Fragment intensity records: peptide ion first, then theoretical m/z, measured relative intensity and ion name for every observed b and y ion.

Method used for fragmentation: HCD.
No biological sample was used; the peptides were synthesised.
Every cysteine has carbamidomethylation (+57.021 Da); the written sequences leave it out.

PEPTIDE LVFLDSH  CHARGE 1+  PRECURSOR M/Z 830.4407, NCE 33
156.0768 / 82 y1, 213.1598 / 68 b2, 243.1088 / 100 y2, 358.1357 / 67 y3, 360.2282 / 51 b3, 471.2198 / 42 y4, 473.3122 / 3 b4, 588.3392 / 6 b5, 618.2882 / 57 y5, 675.3712 / 4 b6
717.3566 / 8 y6

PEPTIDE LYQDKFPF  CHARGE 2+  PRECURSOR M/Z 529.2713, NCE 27
166.0863 / 29 y1, 277.1547 / 36 b2, 391.1976 / 7 y6(2+), 405.2133 / 6 b3, 410.2074 / 20 y3, 472.7292 / 21 y7(2+), 538.3024 / 10 y4, 653.3293 / 40 y5, 781.3879 / 100 y6, 892.4564 / 10 b7
944.4512 / 40 y7

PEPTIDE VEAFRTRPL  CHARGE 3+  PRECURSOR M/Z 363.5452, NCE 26
229.1183 / 3 b2, 229.1547 / 4 y2, 395.2401 / 2 y6(2+), 430.7587 / 44 y7(2+), 495.2800 / 100 y8(2+)